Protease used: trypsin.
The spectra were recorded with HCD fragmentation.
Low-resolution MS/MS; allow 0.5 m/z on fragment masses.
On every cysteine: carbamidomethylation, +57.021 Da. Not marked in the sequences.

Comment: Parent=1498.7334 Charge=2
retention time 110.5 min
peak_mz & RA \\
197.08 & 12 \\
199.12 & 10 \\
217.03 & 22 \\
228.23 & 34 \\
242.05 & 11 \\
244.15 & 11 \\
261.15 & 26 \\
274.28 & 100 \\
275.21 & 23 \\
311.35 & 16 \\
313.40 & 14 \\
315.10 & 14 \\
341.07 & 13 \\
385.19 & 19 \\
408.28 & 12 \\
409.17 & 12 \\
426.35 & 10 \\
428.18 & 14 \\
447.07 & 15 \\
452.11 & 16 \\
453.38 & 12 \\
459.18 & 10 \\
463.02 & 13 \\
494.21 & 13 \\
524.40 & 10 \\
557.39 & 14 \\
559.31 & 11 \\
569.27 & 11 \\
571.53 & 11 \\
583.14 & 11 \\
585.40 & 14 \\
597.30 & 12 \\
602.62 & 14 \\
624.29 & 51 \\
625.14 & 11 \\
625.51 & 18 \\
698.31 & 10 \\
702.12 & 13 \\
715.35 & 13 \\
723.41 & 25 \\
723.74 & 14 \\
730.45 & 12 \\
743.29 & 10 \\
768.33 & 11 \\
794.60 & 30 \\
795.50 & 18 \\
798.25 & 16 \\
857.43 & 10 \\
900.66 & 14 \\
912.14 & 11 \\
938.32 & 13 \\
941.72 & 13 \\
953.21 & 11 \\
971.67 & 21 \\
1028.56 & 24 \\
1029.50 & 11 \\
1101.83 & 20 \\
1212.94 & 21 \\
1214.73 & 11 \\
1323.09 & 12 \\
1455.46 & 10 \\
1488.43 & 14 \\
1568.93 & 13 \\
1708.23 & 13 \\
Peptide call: LLGGLMEADVNEEGVQEALSFAVSEFNK
ID confidence: fairly high
Theoretical neutral mass: 2995.4485 Da; Precursor error: +1.3 ppm; Matched intensity: 35%; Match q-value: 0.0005; Neutral mass: 2995.452 Da; Order taken from the database: L1-G4, L5-M6, E7-D9, V10-G14, V15-L19, S24-E25, N27-K28
Peak identities: {"y2": 261.15, "y3": 408.28, "y5": 624.29, "y6": 723.41, "y7": 794.60, "y8": 941.72, "y9": 1028.56, "y14": 1568.93, "b4": 341.07, "b6": 585.40, "b9": 900.66, "y2-NH3": 244.15, "a2": 199.12, "a4": 313.40, "a5": 426.35, "a6": 557.39, "a10": 971.67, "a12": 1214.73, "y5+i": 625.14, "y7+i": 795.50, "y9+i": 1029.50}